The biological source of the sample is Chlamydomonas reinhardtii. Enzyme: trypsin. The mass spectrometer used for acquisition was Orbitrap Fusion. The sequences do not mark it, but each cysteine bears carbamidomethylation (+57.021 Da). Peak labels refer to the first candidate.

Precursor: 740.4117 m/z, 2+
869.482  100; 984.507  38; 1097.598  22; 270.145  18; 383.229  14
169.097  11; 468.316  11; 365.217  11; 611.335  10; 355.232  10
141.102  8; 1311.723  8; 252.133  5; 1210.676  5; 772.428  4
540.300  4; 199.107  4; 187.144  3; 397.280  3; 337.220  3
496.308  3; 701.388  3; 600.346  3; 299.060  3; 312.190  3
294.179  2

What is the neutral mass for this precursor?
From (m/z − 1.00728) × 2 we get 1478.809 Da.

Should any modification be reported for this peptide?
No reportable modification.

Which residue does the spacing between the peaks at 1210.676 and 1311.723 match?
Difference 101.047, in line with threonine (T) (residue mass 101.048).

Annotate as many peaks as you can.
600.346 is y5, 701.388 is y6 +T, 772.428 is y7 +A, 869.482 is y8 +P, 984.507 is y9 +D, 1097.598 is y10 +I, 1210.676 is y11 +L, 1311.723 is y12 +T, 169.097 is b2 +AP, 270.145 is b3 +T, 383.229 is b4 +L, 496.308 is b5 +I, 611.335 is b6 +D, 540.300 is y10-H2O 2+, 252.133 is b3-H2O, 365.217 is b4-H2O, 141.102 is a2, 355.232 is a4, 468.316 is a5, 199.107 is internal PT, 294.179 is internal PTL-H2O, 312.190 is internal PTL

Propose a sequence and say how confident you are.
APTLIDPATVTQPR 99%

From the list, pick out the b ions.
b2, b3, b4, b5 and b6.

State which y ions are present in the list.
y5, y6, y7, y8, y9, y10, y11 and y12.

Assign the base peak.
The ion observed at m/z 869.482 is y8. It represents the last 8 residues (PATVTQPR), charge 1+.